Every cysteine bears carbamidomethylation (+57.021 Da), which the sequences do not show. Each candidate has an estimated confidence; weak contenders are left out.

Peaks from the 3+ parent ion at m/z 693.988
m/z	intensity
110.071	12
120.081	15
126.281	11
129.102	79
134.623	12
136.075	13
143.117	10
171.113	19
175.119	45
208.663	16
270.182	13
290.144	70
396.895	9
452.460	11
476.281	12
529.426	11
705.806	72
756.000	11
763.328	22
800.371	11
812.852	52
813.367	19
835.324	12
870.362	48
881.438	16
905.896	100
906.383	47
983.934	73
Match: IGVADVDMSRDSCIGVDDR - 99%
Formula: C82H138N26O33S2
Bond coverage: 9 of 18
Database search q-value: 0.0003
From protein: SPRY domain-containing protein 4 (SPRYD4, Q8WW59)
Precursor neutral mass: 2078.942 Da
Order not fixed by the main ion series: M8-D17
Peak annotations:
143.12 → a2
171.11 → b2
175.12 → y1
270.18 → b3
290.14 → y2
705.81 → y12++
763.33 → y13++
812.85 → y14++
870.36 → y15++
905.90 → y16++
983.93 → y18++

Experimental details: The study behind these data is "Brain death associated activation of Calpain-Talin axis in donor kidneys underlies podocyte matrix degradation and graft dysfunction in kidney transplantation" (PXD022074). The analysed material came from Homo sapiens. Conditions of this sample: run type: fraction series; material: kidney cortex biopsy, pooled; fraction: gel slice 20. The protein sample was treated with trypsin for digestion. The peptides were measured on Q Exactive HF.